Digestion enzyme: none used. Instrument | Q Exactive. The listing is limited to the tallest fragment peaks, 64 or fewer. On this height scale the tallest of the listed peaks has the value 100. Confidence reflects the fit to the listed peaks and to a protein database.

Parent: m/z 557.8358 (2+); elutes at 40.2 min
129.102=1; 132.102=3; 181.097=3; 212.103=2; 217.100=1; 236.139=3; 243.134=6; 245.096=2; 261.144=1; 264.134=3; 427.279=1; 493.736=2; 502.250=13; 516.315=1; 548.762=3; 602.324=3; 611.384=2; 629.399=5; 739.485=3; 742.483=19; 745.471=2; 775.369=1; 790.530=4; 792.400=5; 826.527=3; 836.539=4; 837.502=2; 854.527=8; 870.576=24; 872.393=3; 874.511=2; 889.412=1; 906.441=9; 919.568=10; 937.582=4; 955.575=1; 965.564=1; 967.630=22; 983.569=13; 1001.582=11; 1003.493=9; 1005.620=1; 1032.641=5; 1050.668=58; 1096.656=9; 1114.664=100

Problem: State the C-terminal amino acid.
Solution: Leucine or isoleucine, symbol L/I.

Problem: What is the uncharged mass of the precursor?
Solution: By the relation M = (m/z − 1.00728) × 2, M is 1113.657 Da.

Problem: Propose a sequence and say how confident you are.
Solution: M(+15.99)PKLRVLEL
Posterior probability: 0.99

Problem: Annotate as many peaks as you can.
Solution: 132.102 (y1) | 181.097 (b2-CH4SO) | 217.100 (a2) | 243.134 (y2-H2O) | 245.096 (b2) | 261.144 (y2) | 427.279 (y7-NH3^2+) | 611.384 (y5-H2O) | 629.399 (y5) | 742.483 (y6) | 790.530 (b7-CH4SO) | 837.502 (b7-NH3) | 854.527 (b7) | 870.576 (y7) | 919.568 (b8-CH4SO) | 955.575 (a8) | 965.564 (b8-H2O) | 967.630 (y8) | 983.569 (b8) | 1114.664 (precursor)